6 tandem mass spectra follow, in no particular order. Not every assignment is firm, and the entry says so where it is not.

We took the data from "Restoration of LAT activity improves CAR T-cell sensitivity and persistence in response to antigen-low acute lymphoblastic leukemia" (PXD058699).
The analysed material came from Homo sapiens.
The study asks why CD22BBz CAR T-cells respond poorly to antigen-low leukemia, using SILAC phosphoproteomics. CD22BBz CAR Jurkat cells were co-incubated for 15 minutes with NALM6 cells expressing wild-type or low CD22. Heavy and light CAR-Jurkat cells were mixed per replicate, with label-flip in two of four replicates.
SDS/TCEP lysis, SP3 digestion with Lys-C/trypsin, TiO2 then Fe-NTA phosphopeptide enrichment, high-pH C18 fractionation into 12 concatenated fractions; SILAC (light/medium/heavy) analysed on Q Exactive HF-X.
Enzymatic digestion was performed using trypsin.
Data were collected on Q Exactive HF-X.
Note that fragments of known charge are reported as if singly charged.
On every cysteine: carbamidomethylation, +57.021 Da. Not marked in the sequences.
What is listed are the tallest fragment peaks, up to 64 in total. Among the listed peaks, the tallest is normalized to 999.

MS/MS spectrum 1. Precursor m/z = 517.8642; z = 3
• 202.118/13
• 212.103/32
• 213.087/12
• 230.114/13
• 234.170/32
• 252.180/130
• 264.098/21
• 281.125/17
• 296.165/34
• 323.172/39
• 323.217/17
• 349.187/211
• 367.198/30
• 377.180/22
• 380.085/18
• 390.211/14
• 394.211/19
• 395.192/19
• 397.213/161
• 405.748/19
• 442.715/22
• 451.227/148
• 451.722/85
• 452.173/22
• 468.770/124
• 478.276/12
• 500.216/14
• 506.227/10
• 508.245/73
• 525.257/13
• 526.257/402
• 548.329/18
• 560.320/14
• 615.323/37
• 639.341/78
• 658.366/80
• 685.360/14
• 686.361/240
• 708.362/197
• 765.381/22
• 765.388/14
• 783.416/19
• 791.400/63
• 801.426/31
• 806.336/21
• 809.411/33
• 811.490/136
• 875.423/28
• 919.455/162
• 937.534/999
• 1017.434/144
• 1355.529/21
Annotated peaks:
349.187 → y3 +SSR
377.180 → y6 2+ +QEF
452.173 → y7-NH3 2+
Plausible peptides:
1. LS(ph)YSTS(ph)QEFSSR [doubtful, 10%]
2. LSYS(ph)TS(ph)QEFSSR [doubtful, 10%]
3. LS(ph)YS(ph)TSQEFSSR [doubtful, 10%]
4. LS(ph)YST(ph)SQEFSSR [doubtful, 10%]
Measured neutral mass: 1550.571 Da

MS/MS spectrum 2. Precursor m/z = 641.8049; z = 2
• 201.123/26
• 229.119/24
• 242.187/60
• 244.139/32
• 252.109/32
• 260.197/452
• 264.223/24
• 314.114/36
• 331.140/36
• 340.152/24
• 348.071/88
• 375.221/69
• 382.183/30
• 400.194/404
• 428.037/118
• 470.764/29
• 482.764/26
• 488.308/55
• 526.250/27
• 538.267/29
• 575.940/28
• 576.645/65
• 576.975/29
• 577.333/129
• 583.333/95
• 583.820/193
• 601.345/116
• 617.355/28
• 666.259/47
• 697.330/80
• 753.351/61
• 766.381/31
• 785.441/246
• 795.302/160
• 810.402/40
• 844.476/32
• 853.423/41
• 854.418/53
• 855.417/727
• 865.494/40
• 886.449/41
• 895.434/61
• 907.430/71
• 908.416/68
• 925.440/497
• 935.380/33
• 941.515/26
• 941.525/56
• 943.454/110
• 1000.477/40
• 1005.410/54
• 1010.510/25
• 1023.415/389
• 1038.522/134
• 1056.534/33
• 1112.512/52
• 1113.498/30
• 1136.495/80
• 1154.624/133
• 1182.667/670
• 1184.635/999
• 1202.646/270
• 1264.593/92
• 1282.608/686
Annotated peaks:
260.197 → y2 +LK
375.221 → y3 +D
488.308 → y4 +L
617.355 → y5 +E
785.441 → y7 +PA
244.139 → b2 +RS
666.259 → b6
795.302 → b7 +E
1023.415 → b9 +LD
1136.495 → b10 +L
242.187 → y2-H2O
400.194 → b4-H3PO4
697.330 → b7-H3PO4
810.402 → b8-H3PO4
925.440 → b9-H3PO4
1005.410 → b9-H2O
1038.522 → b10-H3PO4
1282.608 → p
526.250 → int. PAELD
Plausible peptides:
1. RSSS(ph)PAELDLK [fairly confident, 85%]
2. RSS(ph)SPAELDLK [doubtful, 15%]
Chemical formula: C50H88N15O22P | Share of listed intensity explained: 42% | Bonds covered: 7 of 10 | Protein's organism: Homo sapiens | Measured neutral mass: 1281.595 Da

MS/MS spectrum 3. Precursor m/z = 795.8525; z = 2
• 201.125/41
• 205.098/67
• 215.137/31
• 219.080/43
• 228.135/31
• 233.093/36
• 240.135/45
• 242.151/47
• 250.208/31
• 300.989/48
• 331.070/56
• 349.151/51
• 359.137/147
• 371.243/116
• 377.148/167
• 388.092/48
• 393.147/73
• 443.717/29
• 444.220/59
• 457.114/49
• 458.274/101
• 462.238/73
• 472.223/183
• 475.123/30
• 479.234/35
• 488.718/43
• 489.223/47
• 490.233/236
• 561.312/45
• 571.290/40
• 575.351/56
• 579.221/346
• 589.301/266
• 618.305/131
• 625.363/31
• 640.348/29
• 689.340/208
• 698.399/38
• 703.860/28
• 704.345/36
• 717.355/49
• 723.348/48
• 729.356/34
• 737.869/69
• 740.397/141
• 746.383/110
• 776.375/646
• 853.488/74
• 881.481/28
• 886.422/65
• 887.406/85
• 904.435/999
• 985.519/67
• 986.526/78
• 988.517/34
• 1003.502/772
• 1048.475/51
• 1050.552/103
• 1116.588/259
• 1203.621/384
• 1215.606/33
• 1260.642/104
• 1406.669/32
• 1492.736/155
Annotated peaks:
371.243 → y3 +PVR
458.274 → y4 +S
618.305 → y5 +C
689.340 → y6 +A
776.375 → y7 +S
904.435 → y8 +Q
1003.502 → y9 +V
1116.588 → y10 +L
1203.621 → y11 +S
1260.642 → y12 +G
331.070 → b2 +S(ph)Y
388.092 → b3 +G
475.123 → b4 +S
886.422 → y8-H2O
887.406 → y8-NH3
443.717 → y8-H2O 2+
1406.669 → y13-NH3
233.093 → b2-H3PO4
377.148 → b4-H3PO4
457.114 → b4-H2O
490.233 → b5-H3PO4
589.301 → b6-H3PO4
717.355 → b7-H3PO4
201.125 → int. SL
228.135 → int. VQ
Plausible peptides:
1. S(ph)YGSLVQSACSPVR [confident, 99%]
Chemical formula: C63H104N19O25PS | Share of listed intensity explained: 65% | Bonds covered: 10 of 13 | Protein's organism: Homo sapiens | Measured neutral mass: 1589.690 Da

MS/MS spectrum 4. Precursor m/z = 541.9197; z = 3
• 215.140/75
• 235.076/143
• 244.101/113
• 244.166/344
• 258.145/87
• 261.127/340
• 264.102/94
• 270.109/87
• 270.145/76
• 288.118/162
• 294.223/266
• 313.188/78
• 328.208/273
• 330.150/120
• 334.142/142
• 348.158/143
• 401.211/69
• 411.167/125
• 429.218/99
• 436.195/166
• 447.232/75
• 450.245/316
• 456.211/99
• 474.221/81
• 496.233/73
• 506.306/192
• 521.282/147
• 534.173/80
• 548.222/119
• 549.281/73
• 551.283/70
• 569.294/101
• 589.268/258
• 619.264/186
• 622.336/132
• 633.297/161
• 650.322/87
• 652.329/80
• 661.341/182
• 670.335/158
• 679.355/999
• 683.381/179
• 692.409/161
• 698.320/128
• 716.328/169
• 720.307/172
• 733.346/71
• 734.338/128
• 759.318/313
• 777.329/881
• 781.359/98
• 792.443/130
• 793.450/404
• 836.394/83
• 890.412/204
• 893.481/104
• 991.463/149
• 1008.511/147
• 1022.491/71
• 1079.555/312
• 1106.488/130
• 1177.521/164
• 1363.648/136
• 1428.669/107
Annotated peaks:
244.166 → y2 +PK
411.167 → y3 +S(ph)
548.222 → y4 +H
991.463 → y8
496.233 → y8 2+
633.297 → b5
313.188 → y3-H3PO4
450.245 → y4-H3PO4
759.318 → y6-NH3
893.481 → y8-H3PO4
456.211 → b4-CH4SO
569.294 → b5-CH4SO
Plausible peptides:
1. (ac)-M(ox)SKDIKSVEHS(ph)PK [leaning, 65%]
2. M(ox)SK(ac)DIKSVEHS(ph)PK [doubtful, 25%]
Protein's organism: Homo sapiens | Measured neutral mass: 1622.737 Da

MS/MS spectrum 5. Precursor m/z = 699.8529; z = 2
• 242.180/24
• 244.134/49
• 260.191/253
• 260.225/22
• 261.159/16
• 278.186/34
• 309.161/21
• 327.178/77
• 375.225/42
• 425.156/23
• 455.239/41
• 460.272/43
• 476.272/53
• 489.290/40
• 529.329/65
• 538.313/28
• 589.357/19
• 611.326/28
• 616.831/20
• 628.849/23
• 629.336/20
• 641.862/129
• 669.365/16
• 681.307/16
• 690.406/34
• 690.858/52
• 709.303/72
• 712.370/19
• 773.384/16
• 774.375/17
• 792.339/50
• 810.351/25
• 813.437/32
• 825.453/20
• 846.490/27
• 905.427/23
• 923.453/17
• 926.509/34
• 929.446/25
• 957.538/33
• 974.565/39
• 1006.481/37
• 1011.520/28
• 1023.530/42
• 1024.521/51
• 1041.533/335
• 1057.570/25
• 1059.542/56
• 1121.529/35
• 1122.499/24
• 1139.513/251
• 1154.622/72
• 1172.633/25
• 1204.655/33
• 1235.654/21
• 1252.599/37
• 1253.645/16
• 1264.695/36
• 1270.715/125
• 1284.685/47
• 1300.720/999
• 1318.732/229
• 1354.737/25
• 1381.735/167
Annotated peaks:
375.225 → y3 +DLK
476.272 → y4 +T
589.357 → y5 +L
690.406 → y6 +T
846.490 → y8 +GV
425.156 → b3 +RS(ph)T
709.303 → b6 +QGV
810.351 → b7 +T
1139.513 → b10 +LTD
1252.599 → b11 +L
327.178 → b3-H3PO4
455.239 → b4-H3PO4
611.326 → b6-H3PO4
712.370 → b7-H3PO4
792.339 → b7-H2O
825.453 → b8-H3PO4
905.427 → b8-H2O
926.509 → b9-H3PO4
1006.481 → b9-H2O
1041.533 → b10-H3PO4
1154.622 → b11-H3PO4
681.307 → a6
Plausible peptides:
1. RS(ph)TQGVTLTDLK [tentative, 55%]
2. RST(ph)QGVTLTDLK [tentative, 40%]
Protein's organism: Homo sapiens | Measured neutral mass: 1397.691 Da

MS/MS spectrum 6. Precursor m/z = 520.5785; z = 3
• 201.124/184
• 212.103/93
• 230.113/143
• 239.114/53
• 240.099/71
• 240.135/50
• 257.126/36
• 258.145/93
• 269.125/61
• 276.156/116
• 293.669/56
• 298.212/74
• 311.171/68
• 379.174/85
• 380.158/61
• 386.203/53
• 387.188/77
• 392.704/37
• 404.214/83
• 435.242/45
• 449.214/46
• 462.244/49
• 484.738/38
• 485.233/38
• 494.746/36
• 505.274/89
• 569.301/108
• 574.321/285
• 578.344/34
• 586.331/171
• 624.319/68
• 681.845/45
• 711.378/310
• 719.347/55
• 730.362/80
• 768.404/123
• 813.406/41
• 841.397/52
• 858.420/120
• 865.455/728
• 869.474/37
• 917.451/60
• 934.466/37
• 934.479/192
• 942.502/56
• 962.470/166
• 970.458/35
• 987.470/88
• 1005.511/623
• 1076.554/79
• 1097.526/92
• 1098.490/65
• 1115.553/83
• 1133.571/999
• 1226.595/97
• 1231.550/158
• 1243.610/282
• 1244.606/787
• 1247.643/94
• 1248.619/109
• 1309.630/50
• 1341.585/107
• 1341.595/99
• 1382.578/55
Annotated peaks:
276.156 → y2 +EK
404.214 → y3 +Q
574.321 → y5 +GI
711.378 → y6 +H
768.404 → y7 +G
865.455 → y8 +P
1231.550 → y12
201.124 → b2 +VT
386.203 → b4 +QG
258.145 → y2-H2O
387.188 → y3-NH3
934.479 → y9-H3PO4
1005.511 → y10-H3PO4
1076.554 → y11-H3PO4
1133.571 → y12-H3PO4
1341.595 → y13-H2O
681.845 → y14-H3PO4 2+
311.171 → b3-H2O
212.103 → int. TQ-H2O
230.113 → int. TQ
257.126 → int. QGA
462.244 → int. PGHGI
Plausible peptides:
1. VTQGAAS(ph)PGHGIQEK [confident, 99%]
Chemical formula: C62H103N20O25P | Share of listed intensity explained: 55% | Bonds covered: 9 of 14 | Protein's organism: Homo sapiens | Measured neutral mass: 1558.714 Da